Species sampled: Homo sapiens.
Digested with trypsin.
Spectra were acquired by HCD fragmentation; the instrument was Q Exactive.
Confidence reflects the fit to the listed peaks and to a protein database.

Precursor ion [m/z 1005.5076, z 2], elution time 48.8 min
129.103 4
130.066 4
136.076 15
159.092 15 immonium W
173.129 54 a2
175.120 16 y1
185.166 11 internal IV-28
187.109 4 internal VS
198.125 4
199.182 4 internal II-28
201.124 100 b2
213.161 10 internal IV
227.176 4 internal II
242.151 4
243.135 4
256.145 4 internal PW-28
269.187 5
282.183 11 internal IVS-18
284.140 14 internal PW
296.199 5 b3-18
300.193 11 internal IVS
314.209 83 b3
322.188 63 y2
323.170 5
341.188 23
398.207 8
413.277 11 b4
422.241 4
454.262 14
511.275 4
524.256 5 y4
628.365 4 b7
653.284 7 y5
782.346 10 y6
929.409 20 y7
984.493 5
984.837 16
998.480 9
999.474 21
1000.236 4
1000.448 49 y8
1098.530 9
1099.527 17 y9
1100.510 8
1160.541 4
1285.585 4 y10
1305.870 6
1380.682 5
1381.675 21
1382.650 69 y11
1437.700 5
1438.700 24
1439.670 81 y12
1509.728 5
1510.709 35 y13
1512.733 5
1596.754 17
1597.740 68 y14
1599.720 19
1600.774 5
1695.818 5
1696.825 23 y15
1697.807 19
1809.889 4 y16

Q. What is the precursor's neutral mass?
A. A neutral mass of 2009.001 Da follows from (m/z − 1.00728) × 2.

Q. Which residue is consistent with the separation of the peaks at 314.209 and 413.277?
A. The spacing of 99.068 matches valine (V), whose residue mass is 99.068.

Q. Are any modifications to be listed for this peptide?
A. Yes, the peptide bears deamidation on Q14 and deamidation on N16.

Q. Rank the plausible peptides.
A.
#1 SIIVSAGPWVAFEQ(deam)SN(deam)FR (99%)

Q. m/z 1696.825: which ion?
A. m/z 1696.825 is y15: the last 15 residues (VSAGPWVAFEQSNFR), charge 1+.

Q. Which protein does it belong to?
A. Beta-crystallin B1 (CRYBB1, P53674), residues 93 to 110.

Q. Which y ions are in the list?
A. y1, y2, y4, y5, y6, y7, y8, y9, y10, y11, y12, y13, y14, y15 and y16.